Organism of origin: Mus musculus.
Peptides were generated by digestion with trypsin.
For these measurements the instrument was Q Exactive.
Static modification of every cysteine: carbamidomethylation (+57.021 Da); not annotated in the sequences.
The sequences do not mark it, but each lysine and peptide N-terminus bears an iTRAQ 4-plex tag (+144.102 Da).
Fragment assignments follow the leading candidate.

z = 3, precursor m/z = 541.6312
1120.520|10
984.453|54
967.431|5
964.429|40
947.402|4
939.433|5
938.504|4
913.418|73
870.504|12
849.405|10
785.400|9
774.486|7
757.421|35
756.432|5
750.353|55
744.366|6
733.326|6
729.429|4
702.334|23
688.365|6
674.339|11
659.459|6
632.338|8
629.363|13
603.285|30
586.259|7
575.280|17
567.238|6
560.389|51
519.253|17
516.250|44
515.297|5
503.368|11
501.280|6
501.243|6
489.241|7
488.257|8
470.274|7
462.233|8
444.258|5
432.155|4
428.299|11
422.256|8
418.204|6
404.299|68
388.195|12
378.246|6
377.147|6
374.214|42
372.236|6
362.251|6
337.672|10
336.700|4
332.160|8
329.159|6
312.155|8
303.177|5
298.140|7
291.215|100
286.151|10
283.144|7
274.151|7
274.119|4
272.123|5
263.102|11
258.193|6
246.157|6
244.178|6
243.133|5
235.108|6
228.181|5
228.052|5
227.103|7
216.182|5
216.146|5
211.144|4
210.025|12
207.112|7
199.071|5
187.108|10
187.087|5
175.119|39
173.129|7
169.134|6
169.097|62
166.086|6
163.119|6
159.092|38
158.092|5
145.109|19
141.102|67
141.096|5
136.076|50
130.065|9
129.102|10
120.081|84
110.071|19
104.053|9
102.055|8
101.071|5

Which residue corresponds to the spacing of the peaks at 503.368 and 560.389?
gap=57.021; residue=glycine (G); residue mass=57.021

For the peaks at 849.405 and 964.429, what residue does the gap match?
For a gap of 115.024, the match is aspartate (D), with residue mass 115.027.

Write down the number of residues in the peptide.
Length: 11 residues.

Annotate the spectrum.
291.215 -> y(1) | 120.081 -> immonium F | 404.299 -> y(2) | 560.389 -> y(4) | 516.250 -> b(3) | 964.429 -> b(6) | 159.092 -> immonium W | 702.334 -> b(4) | 145.109 -> cleaved tag | 388.195 -> b(2) | 503.368 -> y(3) | 674.339 -> a(4) | 1120.520 -> b(8) | 849.405 -> b(5) | 488.257 -> a(3) | 102.055 -> immonium E | 274.151 -> b(1) | 774.486 -> y(6) | 659.459 -> y(5) | 246.157 -> a(1) | 101.071 -> immonium Q | 272.123 -> int DVG | 947.402 -> b(6)-NH3

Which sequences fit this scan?
ENQWFDVGVIK
How sure: 99%

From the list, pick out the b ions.
b1, b2, b3, b4, b5, b6 and b8.

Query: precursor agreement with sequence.
The theoretical m/z is 541.6309, which gives an error of +0.6 ppm.

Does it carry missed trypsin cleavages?
None.

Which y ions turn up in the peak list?
y1, y2, y3, y4, y5 and y6.